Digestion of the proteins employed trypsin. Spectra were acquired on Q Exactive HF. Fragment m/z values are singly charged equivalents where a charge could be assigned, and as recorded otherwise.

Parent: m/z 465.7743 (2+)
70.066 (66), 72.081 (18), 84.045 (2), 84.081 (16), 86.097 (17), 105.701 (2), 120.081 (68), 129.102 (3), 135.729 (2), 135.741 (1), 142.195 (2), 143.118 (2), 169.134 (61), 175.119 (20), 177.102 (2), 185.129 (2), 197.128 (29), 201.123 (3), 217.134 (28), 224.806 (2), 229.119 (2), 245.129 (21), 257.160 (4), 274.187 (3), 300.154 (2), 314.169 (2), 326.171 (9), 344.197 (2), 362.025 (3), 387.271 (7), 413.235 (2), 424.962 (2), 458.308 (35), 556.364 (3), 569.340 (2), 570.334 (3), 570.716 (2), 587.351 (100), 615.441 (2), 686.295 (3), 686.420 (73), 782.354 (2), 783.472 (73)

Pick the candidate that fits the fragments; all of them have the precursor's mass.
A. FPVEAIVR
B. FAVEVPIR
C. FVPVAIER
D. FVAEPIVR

The answer is FPVEAIVR, option A. b and y ions matched in the spectrum: 9 for A, 2 for B, 4 for C and 4 for D.

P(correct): 99%
Marked peaks: 70.07 -> P immonium | 72.08 -> V immonium | 84.05 -> E-H2O immonium | 86.10 -> L/I immonium | 120.08 -> F immonium | 169.13 -> PV-CO internal | 175.12 -> y1 | 185.13 -> AI internal | 197.13 -> PV internal | 201.12 -> VE-CO internal | 217.13 -> a2 | 229.12 -> VE internal | 245.13 -> b2 | 257.16 -> y2-NH3 | 274.19 -> y2 | 300.15 -> VEA internal | 314.17 -> EAI internal | 326.17 -> PVE internal | 344.20 -> b3 | 387.27 -> y3 | 458.31 -> y4 | 569.34 -> y5-H2O | 587.35 -> y5 | 686.42 -> y6 | 783.47 -> y7